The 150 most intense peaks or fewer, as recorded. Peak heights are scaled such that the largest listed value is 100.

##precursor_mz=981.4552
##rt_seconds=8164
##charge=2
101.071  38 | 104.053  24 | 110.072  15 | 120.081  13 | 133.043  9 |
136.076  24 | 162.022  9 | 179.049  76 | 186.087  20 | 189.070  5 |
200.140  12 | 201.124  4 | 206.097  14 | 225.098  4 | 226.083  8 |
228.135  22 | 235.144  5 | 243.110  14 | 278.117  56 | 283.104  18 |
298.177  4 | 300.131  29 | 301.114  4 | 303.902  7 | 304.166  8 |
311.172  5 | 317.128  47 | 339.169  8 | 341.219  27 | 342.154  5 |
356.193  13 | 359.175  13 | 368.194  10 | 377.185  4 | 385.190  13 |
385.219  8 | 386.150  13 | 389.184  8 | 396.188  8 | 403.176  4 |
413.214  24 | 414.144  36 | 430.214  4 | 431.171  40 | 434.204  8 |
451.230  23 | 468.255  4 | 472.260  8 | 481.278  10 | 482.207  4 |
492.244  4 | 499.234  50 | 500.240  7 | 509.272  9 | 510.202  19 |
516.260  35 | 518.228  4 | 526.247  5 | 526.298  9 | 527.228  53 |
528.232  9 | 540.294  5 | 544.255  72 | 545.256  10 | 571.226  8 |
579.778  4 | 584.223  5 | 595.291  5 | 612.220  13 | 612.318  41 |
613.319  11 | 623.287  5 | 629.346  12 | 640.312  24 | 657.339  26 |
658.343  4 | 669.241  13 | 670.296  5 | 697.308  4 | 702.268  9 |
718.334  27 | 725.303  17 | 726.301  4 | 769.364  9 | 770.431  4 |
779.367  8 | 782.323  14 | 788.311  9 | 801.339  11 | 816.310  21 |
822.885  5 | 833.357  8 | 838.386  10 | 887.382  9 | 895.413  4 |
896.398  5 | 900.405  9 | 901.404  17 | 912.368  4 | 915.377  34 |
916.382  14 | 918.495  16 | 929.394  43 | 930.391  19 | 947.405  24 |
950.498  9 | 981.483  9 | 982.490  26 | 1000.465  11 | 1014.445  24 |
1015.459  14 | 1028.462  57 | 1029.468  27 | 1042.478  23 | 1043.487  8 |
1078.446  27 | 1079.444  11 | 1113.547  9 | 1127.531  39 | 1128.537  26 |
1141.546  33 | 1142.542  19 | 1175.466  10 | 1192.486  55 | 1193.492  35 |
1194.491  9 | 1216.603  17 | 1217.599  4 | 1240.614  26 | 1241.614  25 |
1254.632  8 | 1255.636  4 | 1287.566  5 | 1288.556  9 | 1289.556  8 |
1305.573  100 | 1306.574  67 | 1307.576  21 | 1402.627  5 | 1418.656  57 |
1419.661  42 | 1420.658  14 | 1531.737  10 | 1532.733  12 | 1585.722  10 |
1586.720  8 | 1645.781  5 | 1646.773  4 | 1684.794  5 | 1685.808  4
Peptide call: MGQNLILNMNDHGFVVC(cam)
How sure: near certain, 99%
Mods: carbamidomethylation on C17
Theoretical neutral mass: 1960.8958 Da
Precursor error: +0.0 ppm
Share of listed intensity explained: 57%
Protein: 6-phosphogluconate dehydrogenase, decarboxylating (PGD, P52209)
Protein positions: 14-30
Organism: Homo sapiens
Neutral mass: 1960.896 Da
Residues whose order the peaks leave open: M1-G2, H12-F14
Peak labels:
  179.049 y1 +C(cam)
  278.117 y2 +V
  377.185 y3 +V
  718.334 y6 +HGF
  833.357 y7 +D
  947.405 y8 +N
  1078.446 y9 +M
  1192.486 y10 +N
  1305.573 y11 +L
  1418.656 y12 +I
  1531.737 y13 +L
  1645.781 y14 +N
  189.070 b2 +MG
  317.128 b3 +Q
  431.171 b4 +N
  544.255 b5 +L
  657.339 b6 +I
  770.431 b7 +L
  1585.722 b14
  1684.794 b15 +V
  359.175 y3-H2O
  929.394 y8-H2O
  1175.466 y10-NH3
  1287.566 y11-H2O
  1288.556 y11-NH3
  414.144 b4-NH3
  526.247 b5-H2O
  527.228 b5-NH3
  640.312 b6-NH3
  403.176 a4
  516.260 a5
  629.346 a6
  186.087 internal GQ
  200.140 internal NL-CO
  228.135 internal NL
  243.110 internal QN
  300.131 internal GQN
  304.166 internal GFV
  341.219 internal NLI
  342.154 internal HGF
  356.193 internal QNL
  413.214 internal GQNL
  472.260 internal ILNM
  101.071 imm. Q
  104.053 imm. M
  110.072 imm. H
  120.081 imm. F
  133.043 imm. C(cam)
  528.232 b5-NH3 13C
  545.256 b5 13C
  658.343 b6 13C
  930.391 y8-H2O 13C
  1079.444 y9 13C
  1193.492 y10 13C
  1194.491 y10 13C2
  1289.556 y11-NH3 13C
  1306.574 y11 13C
  1307.576 y11 13C2
  1419.661 y12 13C
  1420.658 y12 13C2
  1532.733 y13 13C
  1586.720 b14 13C
  1646.773 y14 13C
  1685.808 b15 13C

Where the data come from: Species of origin: Homo sapiens. Sample details: material: stimulated saliva; extract: LysC and trypsin digest; method: nano-LC C18 reversed phase, Q Exactive HF, top12 DDA HCD. The peptide ions were fragmented by HCD.